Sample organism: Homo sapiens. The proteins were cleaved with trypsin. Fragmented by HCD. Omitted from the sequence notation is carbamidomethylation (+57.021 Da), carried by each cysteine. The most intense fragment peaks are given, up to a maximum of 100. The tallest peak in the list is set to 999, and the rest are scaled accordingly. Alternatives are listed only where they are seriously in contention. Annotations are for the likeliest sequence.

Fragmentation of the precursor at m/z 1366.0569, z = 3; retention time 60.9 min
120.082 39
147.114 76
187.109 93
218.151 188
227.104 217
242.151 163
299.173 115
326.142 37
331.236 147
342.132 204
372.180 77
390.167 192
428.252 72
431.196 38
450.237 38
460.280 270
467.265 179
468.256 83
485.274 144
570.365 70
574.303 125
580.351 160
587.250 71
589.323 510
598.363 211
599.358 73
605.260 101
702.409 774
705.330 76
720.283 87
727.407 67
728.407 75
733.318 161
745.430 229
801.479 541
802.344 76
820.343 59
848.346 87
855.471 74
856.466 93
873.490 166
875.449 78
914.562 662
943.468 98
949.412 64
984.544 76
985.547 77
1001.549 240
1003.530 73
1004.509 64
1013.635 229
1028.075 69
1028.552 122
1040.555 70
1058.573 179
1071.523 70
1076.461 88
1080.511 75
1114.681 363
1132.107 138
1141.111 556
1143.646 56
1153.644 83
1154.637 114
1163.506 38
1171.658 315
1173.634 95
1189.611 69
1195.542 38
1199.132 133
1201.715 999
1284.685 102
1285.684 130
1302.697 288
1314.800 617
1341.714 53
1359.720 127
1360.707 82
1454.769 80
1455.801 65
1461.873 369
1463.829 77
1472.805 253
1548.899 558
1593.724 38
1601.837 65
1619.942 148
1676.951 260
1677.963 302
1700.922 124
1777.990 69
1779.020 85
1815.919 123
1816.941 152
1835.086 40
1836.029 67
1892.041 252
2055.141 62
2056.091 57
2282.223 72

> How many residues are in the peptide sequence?
Peptide length = 39 residues.

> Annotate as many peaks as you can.
147.114,y1
218.151,y2
331.236,y3
460.280,y4
589.323,y5
702.409,y6
801.479,y7
914.562,y8
1013.635,y9
1114.681,y10
1201.715,y11
1314.800,y12
1461.873,y13
1548.899,y14
1619.942,y15
1676.951,y16
1892.041,y19
1141.111,y22^2+
187.109,b2
428.252,b4
485.274,b5
598.363,b6
745.430,b7
873.490,b8
1001.549,b9
1058.573,b10
1171.658,b11
1302.697,b12
1359.720,b13
1472.805,b14
1601.837,b15
1700.922,b16
1132.107,y22-18^2+
1189.611,y23-18^2+
1360.707,y26-17^2+
467.265,b5-18
580.351,b6-18
728.407,b7-17
855.471,b8-18
856.466,b8-17
1040.555,b10-18
1153.644,b11-18
1154.637,b11-17
1284.685,b12-18
1341.714,b13-18
570.365,a6
227.104,int PE
242.151,int IQ
299.173,int IQG
342.132,int DPE
372.180,int IEE
390.167,int PEY
605.260,int PEYGGT
120.082,Imm-F
1285.684,b12-18 13C
1677.963,y16 13C

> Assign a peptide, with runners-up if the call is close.
1. SVIQGLFQQGLMGIEVDPEYGGTGASFLSTVLVIEELAK (confidence 99%)

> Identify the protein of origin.
Short/branched chain specific acyl-CoA dehydrogenase, mitochondrial (ACADSB, P45954), residues 92 to 130.

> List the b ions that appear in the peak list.
b2, b4, b5, b6, b7, b8, b9, b10, b11, b12, b13, b14, b15 and b16.

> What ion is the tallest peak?
mz=1201.715; ion=y11; description=the last 11 residues (STVLVIEELAK), charge 1+

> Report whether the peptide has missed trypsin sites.
No site was missed.